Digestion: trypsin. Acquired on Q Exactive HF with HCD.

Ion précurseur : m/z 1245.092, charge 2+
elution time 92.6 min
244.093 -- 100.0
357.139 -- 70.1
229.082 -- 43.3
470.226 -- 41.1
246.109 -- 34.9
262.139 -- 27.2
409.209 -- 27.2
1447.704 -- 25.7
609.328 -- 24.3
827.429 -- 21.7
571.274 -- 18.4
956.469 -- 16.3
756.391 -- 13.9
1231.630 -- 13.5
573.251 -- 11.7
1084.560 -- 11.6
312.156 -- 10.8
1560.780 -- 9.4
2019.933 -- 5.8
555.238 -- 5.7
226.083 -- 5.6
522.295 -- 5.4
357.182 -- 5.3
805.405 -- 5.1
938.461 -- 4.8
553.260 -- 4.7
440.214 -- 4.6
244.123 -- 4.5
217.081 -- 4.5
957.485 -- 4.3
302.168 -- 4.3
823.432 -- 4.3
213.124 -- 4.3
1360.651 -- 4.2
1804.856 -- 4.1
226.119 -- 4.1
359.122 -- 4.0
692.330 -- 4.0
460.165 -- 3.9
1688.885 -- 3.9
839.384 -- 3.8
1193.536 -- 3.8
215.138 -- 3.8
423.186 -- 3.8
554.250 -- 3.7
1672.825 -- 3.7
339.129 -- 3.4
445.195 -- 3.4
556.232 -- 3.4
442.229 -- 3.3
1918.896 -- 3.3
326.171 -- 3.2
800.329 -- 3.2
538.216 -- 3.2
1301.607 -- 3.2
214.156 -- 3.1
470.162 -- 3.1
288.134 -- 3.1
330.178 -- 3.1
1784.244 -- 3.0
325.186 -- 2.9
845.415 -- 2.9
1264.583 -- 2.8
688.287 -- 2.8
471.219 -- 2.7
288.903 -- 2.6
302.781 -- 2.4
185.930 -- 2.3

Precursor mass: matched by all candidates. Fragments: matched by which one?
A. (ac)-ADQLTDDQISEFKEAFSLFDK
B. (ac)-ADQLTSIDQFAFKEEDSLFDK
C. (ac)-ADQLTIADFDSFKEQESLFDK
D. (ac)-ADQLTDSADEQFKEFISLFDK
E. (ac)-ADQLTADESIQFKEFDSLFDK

A, that is, (ac)-ADQLTDDQISEFKEAFSLFDK.

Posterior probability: 0.99
Fragment annotation: 215.138 (int. LT) | 217.081 (int. TD) | 229.082 (b2) | 244.093 (int. DQ) | 262.139 (y2) | 339.129 (b3-18) | 357.139 (b3) | 359.122 (int. DDQ) | 409.209 (y3) | 442.229 (a4) | 445.195 (int. LTDD) | 460.165 (int. TDDQ) | 470.226 (b4) | 522.295 (y4) | 553.260 (b5-18) | 554.250 (b5-17) | 571.274 (b5) | 609.328 (y5) | 756.391 (y6) | 827.429 (y7) | 938.461 (y8-18) | 956.469 (y8) | 1084.560 (y9) | 1231.630 (y10) | 1447.704 (y12) | 1560.780 (y13) | 1688.885 (y14) | 1918.896 (y16) | 2019.933 (y17)